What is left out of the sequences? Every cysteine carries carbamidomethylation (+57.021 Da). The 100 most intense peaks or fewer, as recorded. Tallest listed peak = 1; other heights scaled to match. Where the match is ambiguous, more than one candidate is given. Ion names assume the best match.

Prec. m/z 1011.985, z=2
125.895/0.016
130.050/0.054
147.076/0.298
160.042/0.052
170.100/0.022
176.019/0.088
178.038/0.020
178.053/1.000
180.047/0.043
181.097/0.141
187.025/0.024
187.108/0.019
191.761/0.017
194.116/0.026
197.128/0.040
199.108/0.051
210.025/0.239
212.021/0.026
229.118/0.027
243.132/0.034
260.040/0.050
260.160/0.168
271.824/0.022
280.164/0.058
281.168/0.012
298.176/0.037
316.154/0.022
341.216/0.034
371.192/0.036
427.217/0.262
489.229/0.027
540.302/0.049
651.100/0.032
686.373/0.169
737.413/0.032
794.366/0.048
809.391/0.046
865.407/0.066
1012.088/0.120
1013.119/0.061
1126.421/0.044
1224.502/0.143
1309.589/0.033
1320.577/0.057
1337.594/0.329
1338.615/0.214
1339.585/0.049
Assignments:
130.05	y_1-NH3
147.08	y_1
197.13	b_2
243.13	y_2-NH3
260.16	y_2
280.16	int. PTV-H2O
281.17	int. PTV-H2O iso1
298.18	int. PTV
371.19	y_3-H2O
427.22	int. DLPT
540.30	int. PTVEL
686.37	y_6
865.41	b_9
1224.50	b_12
1320.58	b_13-NH3
1337.59	b_13
Proposed peptide: VPPNNSNAAEDDLPTVELQ [90%]
Mods: none | Molecular formula: C85H135N23O34 | Calculated mass: 2021.9542 Da | Bonds covered: 6 of 18 | Precursor neutral mass: 2021.955 Da | Residues whose order the peaks leave open: V1-P2, P3-A9, E10-D12, P14-E17

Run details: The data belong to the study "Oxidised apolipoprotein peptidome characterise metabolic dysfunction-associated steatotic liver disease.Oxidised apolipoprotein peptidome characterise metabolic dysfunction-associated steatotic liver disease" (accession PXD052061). Taxonomy: Homo sapiens. The peptides were analyzed without enzymatic digestion. Data were collected on Q Exactive.